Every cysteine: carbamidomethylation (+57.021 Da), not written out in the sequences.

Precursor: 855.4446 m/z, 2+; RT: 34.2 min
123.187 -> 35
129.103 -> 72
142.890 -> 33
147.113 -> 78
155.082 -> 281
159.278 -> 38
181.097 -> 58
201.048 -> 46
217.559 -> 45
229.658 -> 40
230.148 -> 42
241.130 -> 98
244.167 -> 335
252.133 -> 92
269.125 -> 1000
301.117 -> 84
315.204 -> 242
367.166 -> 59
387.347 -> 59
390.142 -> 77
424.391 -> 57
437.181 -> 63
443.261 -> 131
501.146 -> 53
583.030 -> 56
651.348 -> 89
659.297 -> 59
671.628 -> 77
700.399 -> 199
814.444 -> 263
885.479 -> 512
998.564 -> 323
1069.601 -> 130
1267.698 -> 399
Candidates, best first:
1. SSPGNPTALANGTVQAPK - 0.99
Elemental formula: C72H120N22O26 | Calculated monoisotopic mass: 1708.8744 Da | Error: +0.1 ppm | Backbone bonds with an ion: 10 of 17 | From protein: Lysophospholipid acyltransferase LPCAT4 (LPCAT4, Q643R3) | Protein's organism: Homo sapiens | Measured neutral mass: 1708.875 Da
Peak annotations:
y1: 147.11
y2: 244.17
y3: 315.20
y4: 443.26
y7: 700.40
y8: 814.44
y9: 885.48
y10: 998.56
y11: 1069.60
y13: 1267.70
y1-18: 129.10
int. PG: 155.08
int. PGN: 269.13

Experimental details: Taxon: Homo sapiens. The fragments were produced by HCD.